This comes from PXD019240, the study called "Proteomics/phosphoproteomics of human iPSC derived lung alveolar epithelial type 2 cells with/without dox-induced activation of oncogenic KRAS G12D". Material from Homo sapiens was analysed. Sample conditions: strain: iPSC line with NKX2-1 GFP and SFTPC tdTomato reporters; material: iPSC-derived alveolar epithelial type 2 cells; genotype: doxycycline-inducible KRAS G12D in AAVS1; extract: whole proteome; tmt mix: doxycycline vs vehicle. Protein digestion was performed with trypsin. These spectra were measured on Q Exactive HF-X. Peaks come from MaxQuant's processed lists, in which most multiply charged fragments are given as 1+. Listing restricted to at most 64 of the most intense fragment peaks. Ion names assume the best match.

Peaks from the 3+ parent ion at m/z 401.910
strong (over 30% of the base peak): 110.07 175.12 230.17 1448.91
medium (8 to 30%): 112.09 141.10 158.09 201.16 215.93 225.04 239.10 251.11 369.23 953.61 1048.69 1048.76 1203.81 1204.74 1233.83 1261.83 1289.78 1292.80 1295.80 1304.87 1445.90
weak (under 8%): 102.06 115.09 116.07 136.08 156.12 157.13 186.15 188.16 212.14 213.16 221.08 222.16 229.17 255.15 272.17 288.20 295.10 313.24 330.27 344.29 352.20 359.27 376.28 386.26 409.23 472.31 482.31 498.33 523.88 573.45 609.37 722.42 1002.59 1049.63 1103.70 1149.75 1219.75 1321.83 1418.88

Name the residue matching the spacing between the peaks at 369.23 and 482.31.
Peak-to-peak difference 113.08; matches leucine or isoleucine (L/I), residue mass 113.08.

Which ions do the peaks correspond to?
175.12 y_1, 272.17 y_2, 369.23 y_3, 482.31 y_4, 953.61 y_6, 251.11 b_2, 722.42 b_4, 158.09 y_1-NH3, 255.15 y_2-NH3, 352.20 y_3-NH3, 609.37 int HNK[TMT6plex], 110.07 imm. H, 112.09 imm. R-NH3, 230.17 tag ion

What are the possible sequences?
1. [Acetyl]-AHNK[TMT6plex]IPPR | 0.99